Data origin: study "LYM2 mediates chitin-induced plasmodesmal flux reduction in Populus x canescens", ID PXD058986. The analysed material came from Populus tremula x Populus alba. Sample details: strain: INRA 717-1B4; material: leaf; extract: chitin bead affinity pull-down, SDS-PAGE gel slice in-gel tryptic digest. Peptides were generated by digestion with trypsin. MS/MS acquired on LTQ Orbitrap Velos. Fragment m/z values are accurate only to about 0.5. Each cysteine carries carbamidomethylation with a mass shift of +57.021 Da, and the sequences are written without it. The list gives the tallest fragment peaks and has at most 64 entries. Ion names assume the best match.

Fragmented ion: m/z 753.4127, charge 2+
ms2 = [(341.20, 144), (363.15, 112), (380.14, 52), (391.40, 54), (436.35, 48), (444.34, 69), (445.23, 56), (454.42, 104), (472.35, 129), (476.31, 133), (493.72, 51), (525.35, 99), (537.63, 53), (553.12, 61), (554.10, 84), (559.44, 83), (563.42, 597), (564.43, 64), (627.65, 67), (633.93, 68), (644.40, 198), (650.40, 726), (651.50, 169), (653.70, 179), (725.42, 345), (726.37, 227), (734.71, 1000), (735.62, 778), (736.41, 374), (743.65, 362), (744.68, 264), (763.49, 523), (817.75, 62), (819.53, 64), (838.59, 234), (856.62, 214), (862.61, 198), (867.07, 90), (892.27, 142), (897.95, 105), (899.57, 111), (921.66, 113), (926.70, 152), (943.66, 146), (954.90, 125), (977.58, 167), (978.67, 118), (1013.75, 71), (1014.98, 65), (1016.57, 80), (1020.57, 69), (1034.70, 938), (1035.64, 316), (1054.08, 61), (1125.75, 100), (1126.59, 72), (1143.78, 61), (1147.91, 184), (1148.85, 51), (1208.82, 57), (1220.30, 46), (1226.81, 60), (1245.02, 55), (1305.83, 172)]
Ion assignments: 476.31 [y4+] | 563.42 [y5+] | 650.40 [y6+] | 763.49 [y7+] | 862.61 [y8+] | 977.58 [y9+] | 1034.70 [y10+] | 1305.83 [y13+] | 653.70 [y13++] | 472.35 [b5+] | 644.40 [b7+] | 743.65 [b8+] | 856.62 [b9+] | 943.66 [b10+] | 1143.78 [b12+] | 1016.57 [y10-H2O+] | 341.20 [b4-H2O+] | 454.42 [b5-H2O+] | 725.42 [b8-H2O+] | 838.59 [b9-H2O+] | 1125.75 [b12-H2O+] | 1226.81 [b13-H2O+] | 444.34 [a5+] | 564.43 [y5+ iso1] | 651.50 [y6+ iso1] | 978.67 [y9+ iso1] | 1035.64 [y10+ iso1] | 1126.59 [b12-H2O+ iso1]
Candidate: SLSALGDVLSSLTSR
Match confidence: very strong, 99%
Modifications: none
Chemical formula: C63H112N18O24
Calculated monoisotopic mass: 1504.8097 Da
Error: +0.8 ppm
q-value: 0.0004
Observed mass: 1504.811 Da
Stretches of unproven order: S1-L2, S3-L5, T13-R15